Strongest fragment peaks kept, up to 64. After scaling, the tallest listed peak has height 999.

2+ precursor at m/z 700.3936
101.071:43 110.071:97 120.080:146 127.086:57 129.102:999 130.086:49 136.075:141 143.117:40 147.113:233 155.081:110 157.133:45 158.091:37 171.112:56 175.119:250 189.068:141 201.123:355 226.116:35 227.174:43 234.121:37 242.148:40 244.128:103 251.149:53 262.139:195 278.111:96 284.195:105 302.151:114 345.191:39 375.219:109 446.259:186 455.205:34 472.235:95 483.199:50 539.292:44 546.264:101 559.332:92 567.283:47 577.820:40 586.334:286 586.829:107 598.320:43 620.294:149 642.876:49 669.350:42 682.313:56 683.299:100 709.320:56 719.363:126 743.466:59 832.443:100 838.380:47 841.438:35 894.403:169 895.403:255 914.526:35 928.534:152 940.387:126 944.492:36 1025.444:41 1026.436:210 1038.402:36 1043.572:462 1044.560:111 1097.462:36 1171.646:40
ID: DIKN[+0.9840]GQALLALDK
Confidence: 0.99
Elemental formula: C61H106N16O21
Precursor mass error: +0.6 ppm
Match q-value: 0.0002
Observed mass: 1398.773 Da
Annotated peaks: y1+ (147.113), y2+ (262.139), y3+ (375.219), y4+ (446.259), y7+ (743.466), y9+ (928.534), y10+ (1043.572), y11+ (1171.646), y11++ (586.334), y12++ (642.876), b4+ (472.235), b8+ (841.438), y1-H2O+ (129.102), y1-NH3+ (130.086), y2-H2O+ (244.128), y11-NH3++ (577.820), b4-NH3+ (455.205), a2+ (201.123), immonium Q (101.071)

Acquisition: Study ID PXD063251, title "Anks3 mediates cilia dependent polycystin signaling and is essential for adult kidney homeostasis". Species sampled: Mus musculus. Sample details: strain: Pkd1 flox/flox; Pax8rtTA; TetOCre; material: primary kidney cell culture; extract: anti-Anks3 immunoprecipitate, 75 kDa gel band. Enzyme used for proteolysis: trypsin. Instrument: Q Exactive Plus.